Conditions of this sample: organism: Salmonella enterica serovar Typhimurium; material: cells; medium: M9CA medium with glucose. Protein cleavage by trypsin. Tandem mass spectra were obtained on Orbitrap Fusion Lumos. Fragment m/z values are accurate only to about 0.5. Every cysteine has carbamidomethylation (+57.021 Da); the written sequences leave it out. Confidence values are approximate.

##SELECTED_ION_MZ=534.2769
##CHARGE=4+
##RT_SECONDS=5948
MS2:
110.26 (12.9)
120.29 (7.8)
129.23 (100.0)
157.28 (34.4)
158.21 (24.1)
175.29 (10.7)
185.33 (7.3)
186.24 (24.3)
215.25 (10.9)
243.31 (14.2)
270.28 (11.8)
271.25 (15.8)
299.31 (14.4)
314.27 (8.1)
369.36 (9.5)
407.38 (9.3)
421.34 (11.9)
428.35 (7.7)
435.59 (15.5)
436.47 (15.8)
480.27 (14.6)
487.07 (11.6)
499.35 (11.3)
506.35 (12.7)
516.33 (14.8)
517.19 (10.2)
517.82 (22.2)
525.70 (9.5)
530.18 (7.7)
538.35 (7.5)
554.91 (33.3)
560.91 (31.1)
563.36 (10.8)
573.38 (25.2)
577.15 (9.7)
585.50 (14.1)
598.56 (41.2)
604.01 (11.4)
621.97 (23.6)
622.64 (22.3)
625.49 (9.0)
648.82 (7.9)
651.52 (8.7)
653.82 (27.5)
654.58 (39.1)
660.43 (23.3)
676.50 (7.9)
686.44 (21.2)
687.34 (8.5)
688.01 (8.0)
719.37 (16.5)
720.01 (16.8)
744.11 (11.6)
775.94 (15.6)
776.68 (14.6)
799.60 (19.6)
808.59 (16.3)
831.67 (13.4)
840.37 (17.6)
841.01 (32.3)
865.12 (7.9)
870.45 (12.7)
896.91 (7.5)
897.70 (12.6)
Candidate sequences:
  GVNAIELMHDAIGHIM[Oxidation]QLR | confident
Modified residues: oxidation on M16; Chemical formula: C91H152N28O27S2; Error: -1.8 ppm; Share of listed intensity explained: 39%; Bond coverage: 12 of 18; Measured neutral mass: 2133.078 Da; Stretches of unproven order: G1-V2, N3-A4, D10-I12, M16-L18
Fragment matches: 110.26 imm. H, 129.23 a2, 157.28 b2, 175.29 y1, 270.28 y2-H2O, 271.25 b3 or y2-NH3, 407.38 y6²⁺, 517.82 y13³⁺, 560.91 y14³⁺, 563.36 y4, 585.50 y10²⁺, 598.56 y15³⁺, 653.82 y11²⁺, 676.50 y5, 719.37 y12²⁺, 775.94 y13²⁺, 840.37 y14²⁺, 870.45 y7, 896.91 y15²⁺